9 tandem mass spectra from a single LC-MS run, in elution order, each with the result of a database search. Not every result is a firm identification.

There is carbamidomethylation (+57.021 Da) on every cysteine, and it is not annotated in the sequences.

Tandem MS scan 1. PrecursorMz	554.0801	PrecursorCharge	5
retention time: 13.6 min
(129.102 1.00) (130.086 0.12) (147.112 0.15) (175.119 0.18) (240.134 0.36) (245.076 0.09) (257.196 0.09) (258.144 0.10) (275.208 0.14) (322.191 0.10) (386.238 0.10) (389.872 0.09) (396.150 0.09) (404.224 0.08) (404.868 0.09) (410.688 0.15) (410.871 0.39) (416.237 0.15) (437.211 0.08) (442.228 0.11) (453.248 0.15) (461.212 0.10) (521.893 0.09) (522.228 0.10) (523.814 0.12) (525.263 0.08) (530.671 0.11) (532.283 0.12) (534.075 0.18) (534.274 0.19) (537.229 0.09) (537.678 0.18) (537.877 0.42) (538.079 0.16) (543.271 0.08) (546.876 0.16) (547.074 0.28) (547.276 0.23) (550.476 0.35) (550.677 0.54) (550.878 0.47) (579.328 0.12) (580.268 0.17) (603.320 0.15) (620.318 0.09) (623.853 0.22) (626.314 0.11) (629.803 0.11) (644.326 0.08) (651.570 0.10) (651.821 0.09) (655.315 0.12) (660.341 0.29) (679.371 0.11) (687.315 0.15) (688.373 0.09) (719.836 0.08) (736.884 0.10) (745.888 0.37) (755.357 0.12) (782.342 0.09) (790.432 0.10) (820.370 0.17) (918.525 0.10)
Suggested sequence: EKKEEEKM[Oxidation]EVDEAEKKEEKEKK
Confidence: almost certain
Monoisotopic mass: 2765.3641 Da; Backbone bonds with an ion: 11 of 21; Source protein: 26S proteasome non-ATPase regulatory subunit 1 (PSMD1, Q99460)
What each peak is:
129.10  y1-H2O
550.68  parent-NH3^5
550.88  parent-NH3^5 isotope
745.89  y12++
240.13  b2-H2O
550.48  parent-H2O^5
623.85  y10++
580.27  b9-H2O++
147.11  y1
416.24  y10+++
687.32  b11-H2O++
275.21  y2
130.09  y1-NH3
755.36  b6-H2O
523.81  y8++
579.33  y9-H2O++
679.37  y11-H2O++
442.23  b7-H2O++
629.80  b10-H2O++
626.31  b5-H2O
258.14  b2
736.88  y12-H2O++
918.53  y7
322.19  y5-H2O++
790.43  y6
386.24  b3
688.37  y11++
257.20  y2-H2O
644.33  b5

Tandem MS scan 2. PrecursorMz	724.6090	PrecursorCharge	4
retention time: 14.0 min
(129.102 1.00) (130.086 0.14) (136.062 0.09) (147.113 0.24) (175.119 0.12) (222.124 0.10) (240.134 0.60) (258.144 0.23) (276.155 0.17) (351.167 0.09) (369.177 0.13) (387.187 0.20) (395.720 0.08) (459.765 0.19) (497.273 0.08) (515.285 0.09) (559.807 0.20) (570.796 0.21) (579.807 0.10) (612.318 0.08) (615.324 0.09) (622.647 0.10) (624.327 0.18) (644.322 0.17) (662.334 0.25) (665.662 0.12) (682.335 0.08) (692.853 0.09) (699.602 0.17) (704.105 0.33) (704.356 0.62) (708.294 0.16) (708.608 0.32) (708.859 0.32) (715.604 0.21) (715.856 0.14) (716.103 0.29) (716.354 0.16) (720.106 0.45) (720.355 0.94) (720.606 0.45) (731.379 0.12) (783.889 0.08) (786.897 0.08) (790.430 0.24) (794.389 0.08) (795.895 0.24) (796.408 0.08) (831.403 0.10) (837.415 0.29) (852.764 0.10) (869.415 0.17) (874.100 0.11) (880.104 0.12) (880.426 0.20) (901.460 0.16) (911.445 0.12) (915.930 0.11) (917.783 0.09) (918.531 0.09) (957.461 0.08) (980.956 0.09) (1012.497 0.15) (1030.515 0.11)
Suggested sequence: EKEKKEEEKM[Oxidation]EVDEAEKKEEKEK
Confidence: almost certain
Monoisotopic mass: 2894.4067 Da; Backbone bonds with an ion: 16 of 22; Source protein: 26S proteasome non-ATPase regulatory subunit 1 (PSMD1, Q99460)
What each peak is:
129.10  y1-H2O
720.36  parent-NH3++++
240.13  b2-H2O
720.61  parent-NH3++++ isotope
720.11  parent-H2O++++
708.61  parent-CH4SO++++
708.86  parent-CH4SO++++ isotope
837.42  y14-CH4SO++
662.33  y5
790.43  y6
147.11  y1
795.90  y13++
258.14  b2
570.80  b9-H2O++
559.81  y9++
387.19  b3
459.77  y7++
624.33  y10++
276.16  y2
644.32  y5-H2O
869.42  y14++
901.46  b7
1012.50  b8-H2O
130.09  y1-NH3
369.18  b3-H2O
731.38  y12++
880.10  y21+++
665.66  y16+++
874.10  b21+++
915.93  b15-H2O++
1030.52  b8
579.81  b9++
622.65  y15+++
831.40  b20+++
515.29  b4
615.32  y10-H2O++
918.53  y7
980.96  b16-NH3++
395.72  y6++
786.90  y13-H2O++
497.27  b4-H2O
794.39  y19+++

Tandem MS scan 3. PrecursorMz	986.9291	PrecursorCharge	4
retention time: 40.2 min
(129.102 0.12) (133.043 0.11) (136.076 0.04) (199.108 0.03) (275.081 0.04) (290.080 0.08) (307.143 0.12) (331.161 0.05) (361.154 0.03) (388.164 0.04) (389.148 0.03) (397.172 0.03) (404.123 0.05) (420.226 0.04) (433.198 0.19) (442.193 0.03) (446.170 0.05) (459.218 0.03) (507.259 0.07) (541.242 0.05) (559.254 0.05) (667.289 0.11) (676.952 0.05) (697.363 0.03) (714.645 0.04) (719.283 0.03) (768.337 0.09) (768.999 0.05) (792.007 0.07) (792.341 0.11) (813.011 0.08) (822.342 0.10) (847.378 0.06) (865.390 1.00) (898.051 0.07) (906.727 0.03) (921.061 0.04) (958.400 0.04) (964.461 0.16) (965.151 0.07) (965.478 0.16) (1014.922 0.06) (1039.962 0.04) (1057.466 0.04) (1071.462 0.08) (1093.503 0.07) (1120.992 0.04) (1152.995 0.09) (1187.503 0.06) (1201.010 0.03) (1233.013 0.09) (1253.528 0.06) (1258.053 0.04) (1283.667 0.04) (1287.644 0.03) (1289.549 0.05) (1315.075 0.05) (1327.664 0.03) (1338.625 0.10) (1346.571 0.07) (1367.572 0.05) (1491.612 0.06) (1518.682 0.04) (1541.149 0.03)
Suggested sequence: KSDQPM[Oxidation]CEEHEEERINIYCLNCEVPTCSLCK
Confidence: almost certain
Monoisotopic mass: 3943.6614 Da; Backbone bonds with an ion: 16 of 30; Source protein: Tripartite motif-containing protein 55 (TRIM55, Q9BYV6)
What each peak is:
865.39  y7
433.20  y7++
964.46  y8
307.14  y2
129.10  y1-H2O
667.29  y5
133.04  imm. C(cam)
822.34  b19+++
768.34  y6
1153.00  b18++
1233.01  b19++
1071.46  b17++
290.08  internal-CE
1346.57  b21++
507.26  y4
898.05  b21+++
1093.50  y9
1014.92  b16++
847.38  y7-H2O
1253.53  y10
1289.55  b20++
676.95  b16+++
1367.57  y11
769.00  b18+++
404.12  internal-NCE
446.17  internal-PTCS
331.16  b3
559.25  internal-PTCSL
388.16  internal-CLN
275.08  internal-NC
420.23  y3
714.65  b17+++
136.08  imm. Y
459.22  b4
361.15  internal-CSL
719.28  internal-PTCSLC
199.11  b2-NH3
442.19  b4-NH3
389.15  internal-CEV

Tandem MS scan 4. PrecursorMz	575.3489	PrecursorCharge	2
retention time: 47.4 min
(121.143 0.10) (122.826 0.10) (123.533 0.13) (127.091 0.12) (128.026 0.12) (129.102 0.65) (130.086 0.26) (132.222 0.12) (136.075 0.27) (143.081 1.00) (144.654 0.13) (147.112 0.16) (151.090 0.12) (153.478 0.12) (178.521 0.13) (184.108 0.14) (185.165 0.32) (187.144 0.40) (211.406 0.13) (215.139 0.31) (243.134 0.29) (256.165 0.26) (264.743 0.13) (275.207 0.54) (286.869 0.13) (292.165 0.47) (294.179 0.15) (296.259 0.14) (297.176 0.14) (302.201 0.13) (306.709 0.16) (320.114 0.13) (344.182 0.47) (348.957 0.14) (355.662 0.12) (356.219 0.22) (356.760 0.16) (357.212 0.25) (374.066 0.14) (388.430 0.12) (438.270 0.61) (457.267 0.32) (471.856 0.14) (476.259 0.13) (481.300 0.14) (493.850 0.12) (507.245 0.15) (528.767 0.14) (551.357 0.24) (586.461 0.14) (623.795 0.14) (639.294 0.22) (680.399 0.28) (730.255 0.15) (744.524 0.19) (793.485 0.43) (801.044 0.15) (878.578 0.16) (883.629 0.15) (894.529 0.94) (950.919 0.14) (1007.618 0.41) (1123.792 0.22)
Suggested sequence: [Carbamyl]-VLTLELYKK
Confidence: almost certain
Monoisotopic mass: 1148.6805 Da; Backbone bonds with an ion: 8 of 8; Source protein: Creatine kinase M-type (CKM, P06732)
What each peak is:
143.08  b1
894.53  y7
129.10  y1-H2O
438.27  y3
275.21  y2
344.18  internal-TLE
793.49  y6
1007.62  y8
457.27  internal-LTLE
680.40  y5
136.08  imm. Y
130.09  y1-NH3
256.17  b2
357.21  b3
551.36  y4
356.22  internal-LEL
147.11  y1

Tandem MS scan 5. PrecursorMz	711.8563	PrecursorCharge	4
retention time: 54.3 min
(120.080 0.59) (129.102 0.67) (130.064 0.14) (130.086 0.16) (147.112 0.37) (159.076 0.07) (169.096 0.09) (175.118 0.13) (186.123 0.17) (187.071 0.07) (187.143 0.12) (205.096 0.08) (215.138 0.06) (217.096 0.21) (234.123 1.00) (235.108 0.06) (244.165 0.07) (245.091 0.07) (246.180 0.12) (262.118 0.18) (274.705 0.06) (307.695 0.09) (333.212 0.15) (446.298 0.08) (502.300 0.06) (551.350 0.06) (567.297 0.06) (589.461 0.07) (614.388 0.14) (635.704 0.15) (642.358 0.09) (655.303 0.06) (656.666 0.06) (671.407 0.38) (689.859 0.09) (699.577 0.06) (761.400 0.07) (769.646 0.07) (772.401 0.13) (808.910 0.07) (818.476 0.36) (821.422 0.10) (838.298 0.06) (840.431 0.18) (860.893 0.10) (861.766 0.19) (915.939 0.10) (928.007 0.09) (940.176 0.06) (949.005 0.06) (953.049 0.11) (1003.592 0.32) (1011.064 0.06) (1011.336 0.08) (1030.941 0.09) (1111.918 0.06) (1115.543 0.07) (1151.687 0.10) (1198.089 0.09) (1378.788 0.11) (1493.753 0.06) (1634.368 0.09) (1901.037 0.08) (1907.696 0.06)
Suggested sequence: NFGEDM[Oxidation]DDERLKDLFGKFGPALSVK
Confidence: almost certain
Monoisotopic mass: 2843.3800 Da; Backbone bonds with an ion: 12 of 24
What each peak is:
234.12  a2
129.10  y1-H2O
120.08  imm. F
671.41  y7
147.11  y1
818.48  y8
1003.59  y10
861.77  y23+++
262.12  b2
186.12  internal-GK
130.09  y1-NH3
333.21  y3
635.70  y17+++
614.39  y6
246.18  y2
1378.79  y13
953.05  y17++
307.70  y6++
169.10  internal-PA
205.10  internal-FG
446.30  y4
187.07  internal-GE
245.09  b2-NH3
159.08  internal-GE-CO
761.40  y20+++
215.14  y4-NH3++
502.30  y10++

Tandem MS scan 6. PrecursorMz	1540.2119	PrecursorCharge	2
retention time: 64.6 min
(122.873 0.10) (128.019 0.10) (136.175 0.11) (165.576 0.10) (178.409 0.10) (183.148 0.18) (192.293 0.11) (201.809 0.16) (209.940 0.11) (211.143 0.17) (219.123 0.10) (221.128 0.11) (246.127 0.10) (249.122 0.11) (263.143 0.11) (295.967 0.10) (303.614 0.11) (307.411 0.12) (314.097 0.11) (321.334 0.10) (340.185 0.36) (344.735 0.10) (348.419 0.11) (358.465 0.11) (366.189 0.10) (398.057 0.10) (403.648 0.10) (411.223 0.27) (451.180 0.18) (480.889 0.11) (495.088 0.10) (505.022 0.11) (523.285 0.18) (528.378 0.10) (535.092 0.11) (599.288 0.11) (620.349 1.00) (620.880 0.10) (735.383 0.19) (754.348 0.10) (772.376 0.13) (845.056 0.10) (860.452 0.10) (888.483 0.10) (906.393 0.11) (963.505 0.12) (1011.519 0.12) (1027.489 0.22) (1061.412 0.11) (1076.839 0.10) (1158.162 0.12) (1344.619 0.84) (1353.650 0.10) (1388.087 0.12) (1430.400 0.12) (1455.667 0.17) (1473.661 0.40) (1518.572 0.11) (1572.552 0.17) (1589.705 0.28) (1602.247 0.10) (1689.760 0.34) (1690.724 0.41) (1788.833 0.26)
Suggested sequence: TFSDEPLEAGMIVTDEPGYYEDGAFGIR
Confidence: highly likely
Monoisotopic mass: 3078.3804 Da; Backbone bonds with an ion: 7 of 27; Source protein: Xaa-Pro aminopeptidase 1 (XPNPEP1, Q9NQW7)
What each peak is:
620.35  y6
1344.62  y12
1473.66  y13
340.19  internal-EPL
411.22  internal-PLEA
1027.49  y9
735.38  y7
451.18  b4
1455.67  y13-H2O
599.29  internal-PLEAGM
249.12  b2
221.13  a2

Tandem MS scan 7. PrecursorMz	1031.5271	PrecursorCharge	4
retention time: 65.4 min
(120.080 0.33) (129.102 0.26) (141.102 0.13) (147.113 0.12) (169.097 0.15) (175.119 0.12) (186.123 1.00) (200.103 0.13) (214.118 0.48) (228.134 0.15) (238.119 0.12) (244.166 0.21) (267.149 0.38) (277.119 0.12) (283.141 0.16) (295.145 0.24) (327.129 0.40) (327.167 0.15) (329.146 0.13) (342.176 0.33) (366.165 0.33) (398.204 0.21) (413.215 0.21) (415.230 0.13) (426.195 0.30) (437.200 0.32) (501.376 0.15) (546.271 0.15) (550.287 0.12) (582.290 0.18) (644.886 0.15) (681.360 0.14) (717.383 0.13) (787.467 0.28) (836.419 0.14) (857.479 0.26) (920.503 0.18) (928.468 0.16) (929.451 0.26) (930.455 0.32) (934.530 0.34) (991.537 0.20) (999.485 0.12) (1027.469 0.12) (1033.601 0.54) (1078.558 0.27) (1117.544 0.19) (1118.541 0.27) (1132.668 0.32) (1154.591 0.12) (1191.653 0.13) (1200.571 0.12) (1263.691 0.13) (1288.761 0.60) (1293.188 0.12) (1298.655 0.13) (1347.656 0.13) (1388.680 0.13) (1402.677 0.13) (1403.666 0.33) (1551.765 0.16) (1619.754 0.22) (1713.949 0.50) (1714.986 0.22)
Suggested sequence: NVQAEEM[Oxidation]VEFSSGLKGMSLNLEPDNVGVVVFGNDKLIK
Confidence: about even
Runners-up: NVQAEEMVEFSSGLKGM[Oxidation]SLNLEPDNVGVVVFGNDKLIK (about even)
These differ only in where the modification sits.
Source protein: ATP synthase F(1) complex subunit alpha, mitochondrial (ATP5F1A, P25705)
What each peak is for the first candidate:
186.12  a2
1288.76  y12
1033.60  y9
1713.95  y16
214.12  b2
327.13  internal-PDN
934.53  y8
342.18  b3
120.08  imm. F
1132.67  y10
426.20  internal-PDNV
787.47  y7
857.48  y16++
129.10  y1-H2O
413.22  b4
582.29  internal-PDNVGV
501.38  y4
644.89  y12++
329.15  internal-QAE
147.11  y1
1027.47  b19++

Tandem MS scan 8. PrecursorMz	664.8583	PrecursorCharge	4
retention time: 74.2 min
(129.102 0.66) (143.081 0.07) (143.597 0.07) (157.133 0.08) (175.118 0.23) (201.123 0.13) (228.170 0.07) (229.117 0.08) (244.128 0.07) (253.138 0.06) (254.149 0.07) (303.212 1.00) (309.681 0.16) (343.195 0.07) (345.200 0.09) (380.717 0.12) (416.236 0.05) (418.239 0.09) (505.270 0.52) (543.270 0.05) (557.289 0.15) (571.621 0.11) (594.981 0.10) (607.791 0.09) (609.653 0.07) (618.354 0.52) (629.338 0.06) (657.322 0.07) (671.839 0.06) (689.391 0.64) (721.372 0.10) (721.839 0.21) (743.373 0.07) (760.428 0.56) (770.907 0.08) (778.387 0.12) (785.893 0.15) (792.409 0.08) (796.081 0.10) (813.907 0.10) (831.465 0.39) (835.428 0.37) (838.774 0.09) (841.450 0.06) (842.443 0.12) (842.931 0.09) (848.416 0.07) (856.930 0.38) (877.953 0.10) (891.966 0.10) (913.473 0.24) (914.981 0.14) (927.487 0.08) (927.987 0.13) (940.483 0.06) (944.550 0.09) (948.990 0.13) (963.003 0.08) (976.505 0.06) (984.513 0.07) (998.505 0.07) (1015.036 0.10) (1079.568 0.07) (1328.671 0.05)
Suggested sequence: [Carbamyl]-VKDLESLFHRSEVELAAALSDKR
Confidence: almost certain
Monoisotopic mass: 2655.3980 Da; Backbone bonds with an ion: 16 of 22; Source protein: Lamin-B2 (LMNB2, Q03252)
What each peak is:
303.21  y2
689.39  y6
760.43  y7
505.27  y4
618.35  y5
831.47  y8
856.93  b14++
913.47  b15++
175.12  y1
309.68  y5++
914.98  y16++
948.99  b16++
201.12  internal-SL
380.72  y7++
571.62  b14+++
796.08  y21+++
1015.04  y18++
944.55  y9
838.77  y22+++
345.20  y6++
418.24  y3
963.00  y17-NH3++
792.41  b13++
229.12  internal-DL
254.15  y7+++
1079.57  y19++
848.42  b14-NH3++
143.60  y2-NH3++
343.20  internal-AALS
143.08  b1
984.51  b17++
244.13  internal-KD
940.48  b16-NH3++
253.14  y4++
629.34  y22++++
841.45  y15++
416.24  y8++

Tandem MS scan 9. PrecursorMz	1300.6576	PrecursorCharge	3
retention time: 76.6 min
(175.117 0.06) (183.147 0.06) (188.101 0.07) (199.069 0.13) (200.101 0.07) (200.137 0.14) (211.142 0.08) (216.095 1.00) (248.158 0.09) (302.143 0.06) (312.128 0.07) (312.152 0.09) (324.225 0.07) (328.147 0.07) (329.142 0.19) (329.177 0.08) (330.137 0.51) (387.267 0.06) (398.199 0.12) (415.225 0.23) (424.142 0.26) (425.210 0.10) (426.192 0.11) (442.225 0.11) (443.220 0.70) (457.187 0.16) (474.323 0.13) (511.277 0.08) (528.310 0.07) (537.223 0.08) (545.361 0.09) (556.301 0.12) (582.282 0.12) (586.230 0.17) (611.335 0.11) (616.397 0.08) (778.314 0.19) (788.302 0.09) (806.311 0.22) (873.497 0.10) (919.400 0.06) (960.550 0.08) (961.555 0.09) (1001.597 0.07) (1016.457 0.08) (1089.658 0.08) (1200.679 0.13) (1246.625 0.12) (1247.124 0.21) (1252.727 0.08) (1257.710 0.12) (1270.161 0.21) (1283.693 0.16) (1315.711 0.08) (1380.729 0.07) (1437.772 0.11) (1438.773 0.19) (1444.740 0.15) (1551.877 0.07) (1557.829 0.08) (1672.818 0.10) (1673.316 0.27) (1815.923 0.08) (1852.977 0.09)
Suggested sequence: NTNILPTEEEGYPLLSAEIEEIEDAQKQEAALLTK
Confidence: highly likely
Monoisotopic mass: 3898.9575 Da; Backbone bonds with an ion: 16 of 34; Source protein: Multiple PDZ domain protein (MPDZ, O75970)
What each peak is:
216.10  b2
443.22  b4
330.14  b3
1673.32  y30++ isotope
415.23  a4
1270.16  y23++
329.14  internal-QEA
586.23  internal-PTEEE
457.19  internal-PTEE
1444.74  y13
474.32  y4
199.07  b2-NH3
1200.68  y11
556.30  b5
611.34  internal-PLLSAE
426.19  b4-NH3
425.21  b4-H2O
1672.82  y30++
873.50  y8
545.36  y5
248.16  y2
1815.92  y16
211.14  internal-LP
616.40  y6
1315.71  y12
329.18  internal-TNI
1557.83  y14
1001.60  y9
324.23  internal-ILP
328.15  internal-PTE
312.13  b3-H2O
200.10  internal-AQ
188.10  a2
528.31  a5
183.15  internal-LP-CO
302.14  a3

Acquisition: The sample material stems from Homo sapiens. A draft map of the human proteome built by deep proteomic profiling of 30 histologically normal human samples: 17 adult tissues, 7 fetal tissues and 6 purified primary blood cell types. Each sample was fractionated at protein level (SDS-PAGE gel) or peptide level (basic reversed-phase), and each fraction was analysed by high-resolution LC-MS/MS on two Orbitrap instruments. The sample: clinical group: histologically normal; time: fetal; material: heart; extract: basic reversed-phase peptide fractionation; method: basic reversed-phase fractionation, LTQ Orbitrap Elite; fraction: 21. Cleaved with trypsin. Peptides were fragmented with HCD.